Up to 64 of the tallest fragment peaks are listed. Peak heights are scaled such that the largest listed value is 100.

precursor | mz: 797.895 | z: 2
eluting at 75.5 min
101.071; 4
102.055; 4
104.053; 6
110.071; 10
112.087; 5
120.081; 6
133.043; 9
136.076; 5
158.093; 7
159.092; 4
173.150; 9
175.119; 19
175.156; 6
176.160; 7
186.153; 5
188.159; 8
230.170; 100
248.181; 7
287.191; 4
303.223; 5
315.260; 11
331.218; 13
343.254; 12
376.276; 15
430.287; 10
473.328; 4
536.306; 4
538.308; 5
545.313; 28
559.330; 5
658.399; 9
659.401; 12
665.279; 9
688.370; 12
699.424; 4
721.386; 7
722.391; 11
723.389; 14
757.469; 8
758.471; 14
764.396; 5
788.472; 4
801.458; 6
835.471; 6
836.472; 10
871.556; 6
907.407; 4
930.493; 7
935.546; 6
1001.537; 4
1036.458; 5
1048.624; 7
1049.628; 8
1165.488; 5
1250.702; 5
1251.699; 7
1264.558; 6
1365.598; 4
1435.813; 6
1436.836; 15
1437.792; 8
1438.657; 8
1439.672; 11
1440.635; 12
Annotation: [(175.119, "y(1) +R"), (665.279, "y(6)"), (907.407, "y(8) +IE"), (1036.458, "y(9) +E"), (1165.488, "y(10) +E"), (1264.558, "y(11) +V"), (331.218, "b(1) +(tmt)-T"), (430.287, "b(2) +V"), (559.330, "b(3) +E"), (688.370, "b(4) +E"), (801.458, "b(5) +I"), (930.493, "b(6) +E"), (1001.537, "b(7) +A"), (158.093, "y(1)-NH3"), (303.223, "a(1)"), (102.055, "imm. E"), (104.053, "imm. M"), (112.087, "imm. R-NH3"), (133.043, "imm. C(cam)"), (230.170, "intact tag")]
Suggested sequence: (tmt)-TVEEIEAC(cam)MAGR
ID confidence: 99%
Elemental formula: C62[13C]4H112N17[15N]O23S2; Explained intensity: 40%; Bond coverage: 8 of 11; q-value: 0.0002; Precursor neutral mass: 1593.775 Da

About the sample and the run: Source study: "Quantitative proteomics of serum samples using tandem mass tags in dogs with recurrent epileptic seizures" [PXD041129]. Sampled organism(s): Canis lupus. Recorded for this sample: material: serum. Digestion: trypsin. The spectra were recorded on Q Exactive.